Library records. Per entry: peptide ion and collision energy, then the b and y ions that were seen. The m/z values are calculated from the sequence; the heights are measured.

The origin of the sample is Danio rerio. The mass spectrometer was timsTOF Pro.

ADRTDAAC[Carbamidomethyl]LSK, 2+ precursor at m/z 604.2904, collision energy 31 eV
{701.3213, 999} = b7
{347.2289, 850} = y3
{559.2471, 601} = b5
{861.3519, 567} = b8
{630.2842, 447} = b6
{444.2201, 418} = b4
{234.1448, 373} = y2
{974.4360, 308} = b9
{649.3338, 239} = y6
{507.2596, 199} = y4
{343.1725, 189} = b3
{578.2966, 169} = y5
{764.3607, 159} = y7
{865.4084, 119} = y8
{187.0713, 104} = b2
{1061.4680, 60} = b10

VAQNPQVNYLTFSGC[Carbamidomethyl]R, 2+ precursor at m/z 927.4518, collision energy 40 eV
{479.2031, 999} = y4
{638.3256, 810} = b6
{392.1711, 706} = y3
{413.2143, 577} = b4
{1216.5779, 560} = y10
{299.1714, 413} = b3
{737.3940, 362} = b7
{626.2715, 336} = y5
{840.4033, 327} = y7
{1117.5095, 310} = y9
{727.3192, 301} = y6
{1003.4666, 276} = y8
{510.2671, 224} = b5
{1344.6365, 215} = y11
{1014.5003, 190} = b9
{1127.5844, 181} = b10
{1228.6321, 181} = b11
{851.4370, 77} = b8
{1441.6892, 77} = y12

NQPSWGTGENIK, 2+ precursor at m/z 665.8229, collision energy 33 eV
{1088.5371, 999} = y10
{718.3730, 703} = y7
{991.4843, 570} = y9
{904.4523, 555} = y8
{427.1936, 459} = b4
{340.1616, 385} = b3
{771.3420, 385} = b7
{243.1088, 363} = b2
{560.3038, 363} = y5
{503.2824, 318} = y4
{661.3515, 311} = y6
{670.2944, 303} = b6
{613.2729, 266} = b5
{374.2398, 237} = y3

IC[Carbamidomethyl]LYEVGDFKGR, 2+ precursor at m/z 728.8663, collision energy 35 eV
{679.3522, 999} = y6
{778.4206, 943} = y7
{1343.6412, 833} = y11
{507.3038, 611} = y4
{622.3307, 611} = y5
{387.2061, 592} = b3
{1070.5265, 592} = y9
{907.4632, 462} = y8
{550.2694, 370} = b4
{778.3804, 370} = b6
{1183.6106, 370} = y10

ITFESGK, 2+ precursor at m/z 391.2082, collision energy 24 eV
{291.1663, 999} = y3
{420.2089, 825} = y4
{567.2773, 796} = y5
{204.1343, 325} = y2
{668.3250, 320} = y6

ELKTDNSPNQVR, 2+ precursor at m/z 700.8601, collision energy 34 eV
{613.3416, 999} = y5
{701.3464, 878} = b6
{700.3737, 549} = y6
{516.2889, 516} = y4
{371.2289, 505} = b3
{472.2766, 472} = b4
{274.1874, 406} = y2
{929.4435, 340} = y8
{402.2459, 296} = y3
{587.3035, 241} = b5
{814.4166, 110} = y7
{1030.4912, 99} = y9

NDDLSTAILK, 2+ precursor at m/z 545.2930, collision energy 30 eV
{632.3978, 999} = y6
{545.3657, 850} = y5
{345.1041, 804} = b3
{230.0771, 746} = b2
{373.2809, 643} = y3
{745.4818, 597} = y7
{860.5088, 517} = y8
{260.1969, 505} = y2
{444.3181, 264} = y4
{545.2202, 253} = b5
{975.5357, 207} = y9
{458.1881, 149} = b4
{717.3050, 126} = b7

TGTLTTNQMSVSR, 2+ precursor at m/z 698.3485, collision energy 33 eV
{707.3505, 999} = y6
{575.3035, 552} = b6
{922.4411, 552} = y8
{821.3934, 537} = y7
{1136.5729, 522} = y10
{260.1241, 477} = b3
{948.4455, 432} = b9
{448.2514, 328} = y4
{474.2558, 328} = b5
{1035.4775, 328} = b10
{579.2919, 313} = y5
{1023.4888, 164} = y9

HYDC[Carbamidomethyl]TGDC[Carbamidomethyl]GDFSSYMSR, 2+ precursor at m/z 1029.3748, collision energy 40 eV
{416.1565, 999} = b3
{730.3188, 926} = y6
{849.2832, 799} = b7
{877.3873, 799} = y7
{301.1295, 708} = b2
{643.2868, 672} = y5
{576.1871, 581} = b4
{262.1510, 527} = y2
{677.2348, 472} = b5
{1209.4663, 454} = y10
{393.1915, 381} = y3